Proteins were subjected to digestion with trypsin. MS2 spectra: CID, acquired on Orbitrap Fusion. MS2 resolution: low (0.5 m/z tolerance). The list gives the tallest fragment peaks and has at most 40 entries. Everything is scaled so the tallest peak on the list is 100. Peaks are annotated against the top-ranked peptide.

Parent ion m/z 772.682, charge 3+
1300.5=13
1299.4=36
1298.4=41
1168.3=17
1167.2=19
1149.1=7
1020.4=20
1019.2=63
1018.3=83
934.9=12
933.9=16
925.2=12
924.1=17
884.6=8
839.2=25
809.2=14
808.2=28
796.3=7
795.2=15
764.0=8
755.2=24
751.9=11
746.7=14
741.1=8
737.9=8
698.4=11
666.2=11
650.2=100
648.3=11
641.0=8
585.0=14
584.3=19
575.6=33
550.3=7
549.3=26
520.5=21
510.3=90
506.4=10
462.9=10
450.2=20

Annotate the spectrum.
{"450.2": "y3", "549.3": "y4", "550.3": "y4 13C", "575.6": "y9(2+)", "584.3": "b7(2+)", "648.3": "y5", "650.2": "b8(2+)", "666.2": "b3", "698.4": "b9(2+)", "755.2": "b10(2+)", "795.2": "b4", "796.3": "b4 13C", "808.2": "y6", "809.2": "y6 13C", "884.6": "b12(2+)", "924.1": "b5", "925.2": "b5 13C", "933.9": "b13(2+)", "1018.3": "y8", "1019.2": "y8 13C", "1167.2": "b7", "1168.3": "b7 13C", "1298.4": "b8", "1299.4": "b8 13C"}

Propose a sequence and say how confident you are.
[TMT6plex]-LYC[Carbamidomethyl]EEDQMPIC[Carbamidomethyl]VVC[Carbamidomethyl]DR 99%

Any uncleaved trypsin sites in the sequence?
No missed sites.

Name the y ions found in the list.
y3, y4, y5, y6, y8 and y9.

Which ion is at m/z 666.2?
At m/z 666.2: b3, corresponding to the first 3 residues (LYC), charge 1+.